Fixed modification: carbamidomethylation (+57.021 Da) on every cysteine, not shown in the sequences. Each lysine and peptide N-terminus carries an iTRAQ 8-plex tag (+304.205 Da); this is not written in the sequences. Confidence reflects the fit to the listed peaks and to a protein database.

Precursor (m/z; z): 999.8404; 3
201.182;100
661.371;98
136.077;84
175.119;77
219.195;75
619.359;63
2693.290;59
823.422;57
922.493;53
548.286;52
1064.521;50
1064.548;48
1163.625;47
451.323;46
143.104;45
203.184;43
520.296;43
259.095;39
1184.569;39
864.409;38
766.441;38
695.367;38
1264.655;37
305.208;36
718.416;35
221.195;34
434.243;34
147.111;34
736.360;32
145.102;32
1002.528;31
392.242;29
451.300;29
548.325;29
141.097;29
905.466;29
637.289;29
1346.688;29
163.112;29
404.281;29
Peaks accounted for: {"175.119": "y1 +R", "661.371": "y5", "695.367": "b3 +ENF", "823.422": "b4 +Q", "922.493": "b5 +V", "905.466": "b5-NH3"}
Leading candidate: ENFQVFDFELSKEDMELIR (confidence 90%)
Elemental formula: C121[13C]14H209N31[15N]2O41S
Error: -14.0 ppm
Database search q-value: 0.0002
Organism: Arachis hypogaea
Neutral mass: 2996.499 Da
Order not shown by the fragments: E1-F3, F6-D14, M15-I18

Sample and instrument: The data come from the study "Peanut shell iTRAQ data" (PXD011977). Origin (species): Arachis hypogaea. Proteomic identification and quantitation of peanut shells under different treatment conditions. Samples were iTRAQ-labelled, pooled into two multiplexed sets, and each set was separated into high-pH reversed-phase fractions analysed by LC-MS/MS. Recorded for this sample: run type: fraction series; material: shell; extract: high-pH reversed-phase peptide fraction; itraq channels: mixed treatment conditions. The protein sample was treated with trypsin for digestion. The mass spectrometer used for acquisition was TripleTOF 5600.